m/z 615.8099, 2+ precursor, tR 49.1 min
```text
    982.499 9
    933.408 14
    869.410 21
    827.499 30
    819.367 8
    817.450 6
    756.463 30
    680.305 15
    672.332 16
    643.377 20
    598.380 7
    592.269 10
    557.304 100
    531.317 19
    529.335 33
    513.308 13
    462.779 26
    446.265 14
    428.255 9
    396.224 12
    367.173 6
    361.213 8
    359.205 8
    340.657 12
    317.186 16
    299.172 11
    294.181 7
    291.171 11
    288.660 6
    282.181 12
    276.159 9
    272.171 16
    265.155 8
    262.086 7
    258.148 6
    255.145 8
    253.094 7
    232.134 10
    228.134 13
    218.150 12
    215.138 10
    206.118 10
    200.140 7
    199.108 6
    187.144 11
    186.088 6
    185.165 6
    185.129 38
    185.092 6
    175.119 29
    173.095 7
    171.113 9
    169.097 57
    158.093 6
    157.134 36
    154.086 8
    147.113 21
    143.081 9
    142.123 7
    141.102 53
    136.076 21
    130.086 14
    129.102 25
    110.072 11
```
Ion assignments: 557.304 is y5; 185.129 is b2; 157.134 is a2; 175.119 is y1; 869.410 is y8-CH4SO; 672.332 is y6; 272.171 is y2; 933.408 is y8; 299.172 is int AIN; 982.499 is y9-CH4SO; 359.205 is y3; 819.367 is y7; 255.145 is y2-NH3; 158.093 is y1-NH3
Peptide call: IAINM(+15.99)DPTSPR, 99%
Elemental formula: C51H87N15O18S
Error: -1.8 ppm
Bond coverage: 8 of 10
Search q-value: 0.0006
From protein: Peroxidase 45 (PER45, Q96522)
Stretches of unproven order: I1-A2, P7-T8

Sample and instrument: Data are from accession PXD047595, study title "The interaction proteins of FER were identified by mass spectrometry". The biological source of the sample is Arabidopsis thaliana. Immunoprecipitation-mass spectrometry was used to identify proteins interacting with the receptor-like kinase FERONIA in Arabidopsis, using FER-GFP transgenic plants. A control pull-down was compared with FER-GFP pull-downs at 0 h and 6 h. Conditions of this sample: genotype: FER-GFP transgenic; treatment: FER-GFP pull-down. The protein sample was treated with trypsin for digestion. These are HCD spectra acquired on Q Exactive Plus.